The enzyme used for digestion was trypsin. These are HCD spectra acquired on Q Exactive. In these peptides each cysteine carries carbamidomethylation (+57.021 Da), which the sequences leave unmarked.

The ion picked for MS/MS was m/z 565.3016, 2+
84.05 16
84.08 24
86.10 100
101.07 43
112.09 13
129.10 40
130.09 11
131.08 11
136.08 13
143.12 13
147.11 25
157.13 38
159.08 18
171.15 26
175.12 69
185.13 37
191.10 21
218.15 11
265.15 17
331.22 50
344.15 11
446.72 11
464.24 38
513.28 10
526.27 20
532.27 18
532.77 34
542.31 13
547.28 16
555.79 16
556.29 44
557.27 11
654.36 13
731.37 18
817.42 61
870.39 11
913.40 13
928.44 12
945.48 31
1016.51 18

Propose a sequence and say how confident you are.
IAQGQRPSTTA 99%

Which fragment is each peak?
84.05: immonium Q-NH3 | 86.10: immonium L/I | 101.07: immonium Q | 112.09: immonium R-NH3 | 157.13: a2 | 185.13: b2 | 191.10: y2 | 464.24: y9-H2O++ | 654.36: b6 | 817.42: y8 | 928.44: y9-NH3 | 945.48: y9 | 1016.51: y10

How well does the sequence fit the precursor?
The error is -0.1 ppm, given a calculated m/z of 565.3016.

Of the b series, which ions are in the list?
b2 and b6.